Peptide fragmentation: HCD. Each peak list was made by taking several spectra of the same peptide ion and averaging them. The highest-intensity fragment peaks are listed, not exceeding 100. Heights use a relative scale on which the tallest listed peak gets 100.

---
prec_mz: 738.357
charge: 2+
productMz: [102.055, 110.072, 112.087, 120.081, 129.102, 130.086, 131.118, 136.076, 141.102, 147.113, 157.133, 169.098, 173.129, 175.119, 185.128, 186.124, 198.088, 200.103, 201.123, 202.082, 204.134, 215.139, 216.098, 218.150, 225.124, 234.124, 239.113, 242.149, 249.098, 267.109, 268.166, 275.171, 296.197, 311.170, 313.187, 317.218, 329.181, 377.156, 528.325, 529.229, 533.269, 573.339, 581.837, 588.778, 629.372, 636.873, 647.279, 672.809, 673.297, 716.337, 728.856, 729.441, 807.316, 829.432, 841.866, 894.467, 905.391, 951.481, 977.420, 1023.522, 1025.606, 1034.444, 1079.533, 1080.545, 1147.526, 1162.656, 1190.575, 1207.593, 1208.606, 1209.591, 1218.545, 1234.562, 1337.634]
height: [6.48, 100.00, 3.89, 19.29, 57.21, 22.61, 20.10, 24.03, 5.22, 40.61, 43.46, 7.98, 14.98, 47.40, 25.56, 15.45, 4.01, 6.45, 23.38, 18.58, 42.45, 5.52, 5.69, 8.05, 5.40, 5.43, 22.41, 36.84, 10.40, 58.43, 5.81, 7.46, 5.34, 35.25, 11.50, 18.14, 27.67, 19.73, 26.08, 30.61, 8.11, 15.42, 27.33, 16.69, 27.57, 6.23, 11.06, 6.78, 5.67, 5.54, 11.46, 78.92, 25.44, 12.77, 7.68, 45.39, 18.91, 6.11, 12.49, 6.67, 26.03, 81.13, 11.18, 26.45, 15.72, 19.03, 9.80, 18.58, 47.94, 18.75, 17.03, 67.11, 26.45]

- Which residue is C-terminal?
  R, arginine.

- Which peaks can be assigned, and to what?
  y1 +R 175.119
y4 +GHC[Carbamidomethyl] 529.229
y6 +YD 807.316
y8 +GI 977.420
y9 +G 1034.444
y10 +I 1147.526
y11 +S 1234.562
b2 +IQ 242.149
b3 +S 329.181
y12-H2O^2 672.809
y12-NH3^2 673.297
b2-NH3 225.124
b3-H2O 311.170
Imm-H 110.072
Imm-R-NH3 112.087
Imm-Y 136.076

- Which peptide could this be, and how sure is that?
  1) IQSIGGIYDGHC[Carbamidomethyl]R (near certain)

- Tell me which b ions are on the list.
  b2 and b3.